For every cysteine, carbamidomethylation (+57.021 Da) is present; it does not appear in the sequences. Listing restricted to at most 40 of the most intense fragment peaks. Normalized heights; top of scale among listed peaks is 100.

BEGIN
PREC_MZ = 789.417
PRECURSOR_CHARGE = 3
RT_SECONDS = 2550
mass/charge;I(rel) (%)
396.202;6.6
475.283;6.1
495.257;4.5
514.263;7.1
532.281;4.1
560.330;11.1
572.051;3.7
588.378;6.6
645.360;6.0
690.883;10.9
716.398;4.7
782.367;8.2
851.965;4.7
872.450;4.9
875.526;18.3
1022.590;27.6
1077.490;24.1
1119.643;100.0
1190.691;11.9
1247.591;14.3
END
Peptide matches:
1. EGVAGVADTYNVAPFSSILLQSK (90%)
Mods: none | Molecular formula: C106H168N26O35 | Bond coverage: 7 of 22 | Stretches of unproven order: E1-N11, S16-I18, L20-K23
Assigned peaks:
y4 475.28
b6-H2O 495.26
int. PFSSI 532.28
y10^2+ 560.33
y5 588.38
int. PFSSIL 645.36
b9-H2O 782.37
y8 875.53
y9 1022.59
b11 1077.49
y10 1119.64
y11 1190.69
b13 1247.59

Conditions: The sample is from Arabidopsis thaliana. The sample: strain: Col-0; time: 2.5 weeks growth; medium: soil, 16 hour photoperiod. For digestion, trypsin was used. Which instrument? Q Exactive.